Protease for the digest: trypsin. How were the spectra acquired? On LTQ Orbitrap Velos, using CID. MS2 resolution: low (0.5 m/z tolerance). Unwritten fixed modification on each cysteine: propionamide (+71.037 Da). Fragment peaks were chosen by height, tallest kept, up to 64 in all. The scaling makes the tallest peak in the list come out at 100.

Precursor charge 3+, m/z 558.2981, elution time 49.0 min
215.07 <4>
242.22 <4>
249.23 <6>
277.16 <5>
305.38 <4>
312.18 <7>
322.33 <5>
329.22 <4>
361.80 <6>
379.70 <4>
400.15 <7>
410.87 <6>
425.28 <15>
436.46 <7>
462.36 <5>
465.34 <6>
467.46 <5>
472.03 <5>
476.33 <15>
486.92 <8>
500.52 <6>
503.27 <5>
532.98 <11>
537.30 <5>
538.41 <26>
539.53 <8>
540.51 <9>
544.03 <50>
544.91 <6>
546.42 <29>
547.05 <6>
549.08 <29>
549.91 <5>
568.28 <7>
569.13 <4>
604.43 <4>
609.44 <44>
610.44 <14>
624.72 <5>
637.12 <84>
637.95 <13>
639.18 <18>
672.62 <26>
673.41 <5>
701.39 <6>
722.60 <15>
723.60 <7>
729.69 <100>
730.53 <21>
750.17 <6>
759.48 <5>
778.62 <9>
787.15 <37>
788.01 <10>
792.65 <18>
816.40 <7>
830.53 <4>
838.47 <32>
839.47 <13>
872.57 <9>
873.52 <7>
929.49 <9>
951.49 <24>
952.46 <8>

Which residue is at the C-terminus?
The residue is arginine (R).

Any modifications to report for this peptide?
No, nothing to report.

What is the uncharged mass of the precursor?
Computed: 1671.872 Da. Method: (m/z − 1.00728) × 3.

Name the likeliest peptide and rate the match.
SGDHPESQLIAILHR, very strong

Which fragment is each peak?
425.28 is y(3) | 538.41 is y(4) | 609.44 is y(5) | 722.60 is y(6) | 361.80 is y(6)++ | 639.18 is y(11)++ | 838.47 is b(8) | 951.49 is b(9) | 532.98 is b(10)++ | 242.22 is b(3)-H2O | 672.62 is b(13)-H2O++ | 476.33 is b(9)++ or b(5)-H2O | 539.53 is y(4) M+1 | 610.44 is y(5) M+1 | 723.60 is y(6) M+1 | 839.47 is b(8) M+1 | 952.46 is b(9) M+1

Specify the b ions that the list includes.
b8, b9 and b10.

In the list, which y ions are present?
y3, y4, y5, y6 and y11.

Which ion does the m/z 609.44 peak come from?
It is y(5) at m/z 609.44: the last 5 residues (AILHR), charge 1+.